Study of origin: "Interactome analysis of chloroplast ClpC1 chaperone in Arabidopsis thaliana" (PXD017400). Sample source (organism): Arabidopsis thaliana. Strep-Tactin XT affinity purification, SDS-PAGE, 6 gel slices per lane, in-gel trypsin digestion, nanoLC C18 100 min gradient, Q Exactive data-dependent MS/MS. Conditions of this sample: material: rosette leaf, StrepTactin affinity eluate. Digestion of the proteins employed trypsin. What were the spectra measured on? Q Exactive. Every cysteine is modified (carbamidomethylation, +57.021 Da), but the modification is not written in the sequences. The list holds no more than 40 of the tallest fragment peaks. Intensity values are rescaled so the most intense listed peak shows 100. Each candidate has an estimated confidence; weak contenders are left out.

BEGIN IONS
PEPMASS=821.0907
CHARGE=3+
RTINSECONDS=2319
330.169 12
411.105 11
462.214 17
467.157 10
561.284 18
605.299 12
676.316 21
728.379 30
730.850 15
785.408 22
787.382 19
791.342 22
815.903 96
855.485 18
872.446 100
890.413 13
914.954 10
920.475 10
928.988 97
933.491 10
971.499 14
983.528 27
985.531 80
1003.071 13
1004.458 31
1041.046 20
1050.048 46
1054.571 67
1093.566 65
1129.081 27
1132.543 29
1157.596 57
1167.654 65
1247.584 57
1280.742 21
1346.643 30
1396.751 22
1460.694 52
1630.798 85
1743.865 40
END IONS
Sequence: FGASELLLGLNVDKNVDDVDEAK
Posterior probability: 99%
Molecular formula: C107H173N27O39 | Calculated monoisotopic mass: 2460.2384 Da | Intensity explained: 76% | Backbone bonds with an ion: 19 of 22 | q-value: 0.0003 | Residues the ladder does not order: D20-K23
Marked peaks:
| m/z | ion |
|---|---|
| 462.214 | y4 |
| 561.284 | y5 |
| 676.316 | y6 |
| 791.342 | y7 |
| 890.413 | y8 |
| 1004.458 | y9 |
| 1132.543 | y10 |
| 1247.584 | y11 |
| 1346.643 | y12 |
| 1460.694 | y13 |
| 730.850 | y13^2 |
| 787.382 | y14^2 |
| 1630.798 | y15 |
| 815.903 | y15^2 |
| 1743.865 | y16 |
| 872.446 | y16^2 |
| 928.988 | y17^2 |
| 985.531 | y18^2 |
| 1050.048 | y19^2 |
| 1093.566 | y20^2 |
| 1129.081 | y21^2 |
| 1157.596 | y22^2 |
| 605.299 | b6 |
| 330.169 | y3-17 |
| 920.475 | y17-17^2 |
| 1041.046 | y19-18^2 |
Probably co-isolated: GSSQIIAQYYQLIR (2+, m/z 820.45): y7 983.528, y8 1054.571, y9 1167.654, y10 1280.742